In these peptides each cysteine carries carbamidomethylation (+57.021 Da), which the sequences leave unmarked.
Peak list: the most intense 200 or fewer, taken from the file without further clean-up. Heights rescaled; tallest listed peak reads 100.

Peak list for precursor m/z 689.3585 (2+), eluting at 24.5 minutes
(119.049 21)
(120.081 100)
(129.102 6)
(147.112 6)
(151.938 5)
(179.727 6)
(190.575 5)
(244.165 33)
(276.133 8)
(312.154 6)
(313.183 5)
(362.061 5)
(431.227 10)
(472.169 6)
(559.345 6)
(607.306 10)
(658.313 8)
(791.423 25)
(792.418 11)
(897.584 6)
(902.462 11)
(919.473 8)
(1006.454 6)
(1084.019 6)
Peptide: [Gln->pyro-Glu]-QSIFQALDTFPK (prob. 0.99)
Theoretical neutral mass: 1376.6976 Da
Precursor mass error: +3.5 ppm
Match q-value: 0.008
Protein: Glycine dehydrogenase (decarboxylating), mitochondrial (gcvP, Q54KM7)
Measured neutral mass: 1376.702 Da
Order not fixed by the main ion series: Q1-I3, D8-F10
Peak identities: 120.08 Imm-F | 129.10 y1-H2O | 147.11 y1 | 244.17 y2 | 276.13 internal FQ | 312.15 b3 | 313.18 internal QAL | 607.31 y5 | 658.31 b6 | 791.42 y7 | 902.46 y8-NH3 | 919.47 y8

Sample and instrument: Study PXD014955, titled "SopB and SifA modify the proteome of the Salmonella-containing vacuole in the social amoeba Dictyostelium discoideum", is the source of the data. The study covers Dictyostelium discoideum and Salmonella enterica subsp. enterica serovar Typhimurium str. 14028S. Sample details: fraction: gel slice 4. Protein digestion was performed with trypsin. Which instrument and fragmentation? Q Exactive and HCD.